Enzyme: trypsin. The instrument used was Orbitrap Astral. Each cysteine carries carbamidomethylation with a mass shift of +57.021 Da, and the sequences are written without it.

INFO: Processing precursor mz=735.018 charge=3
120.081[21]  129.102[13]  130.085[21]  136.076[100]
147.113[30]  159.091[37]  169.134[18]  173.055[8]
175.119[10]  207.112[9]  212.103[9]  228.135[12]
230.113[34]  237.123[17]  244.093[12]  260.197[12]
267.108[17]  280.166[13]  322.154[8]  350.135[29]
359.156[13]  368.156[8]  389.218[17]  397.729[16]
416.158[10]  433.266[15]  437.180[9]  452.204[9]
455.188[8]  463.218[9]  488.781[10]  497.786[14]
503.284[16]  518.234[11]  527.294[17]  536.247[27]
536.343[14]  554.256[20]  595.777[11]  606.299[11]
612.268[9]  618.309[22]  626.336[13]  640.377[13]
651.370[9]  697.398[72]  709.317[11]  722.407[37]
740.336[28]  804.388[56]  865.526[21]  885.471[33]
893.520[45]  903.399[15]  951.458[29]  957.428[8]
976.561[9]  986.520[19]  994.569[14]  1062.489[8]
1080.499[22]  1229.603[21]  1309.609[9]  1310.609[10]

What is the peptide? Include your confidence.
EHTSVWYADGATYADYLLK
Reliability: 99%

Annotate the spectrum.
y1-18	129.102
y1-17	130.085
immonium Y	136.076
y1	147.113
immonium W	159.091
int GAT-18	212.103
int GAT	230.113
int ADG	244.093
y2	260.197
b2	267.108
int YAD	350.135
b3	368.156
b4-18	437.180
b7^2	452.204
b4	455.188
int ADYL	463.218
b5-18	536.247
y4	536.343
b5	554.256
y11-18^2	606.299
y5	651.370
y6	722.407
b6	740.336
y7	885.471
b7	903.399
y8	986.520
y11	1229.603
Probable second peptide in the scan: LREQLGPVTQEFWDNLEK (3+), giving y4 503.284, b4 527.294, y5 618.309, b5 640.377, b6 697.398, y6 804.388, b8 893.520, y7 951.458, b9 994.569, y8 1080.499, y10 1309.609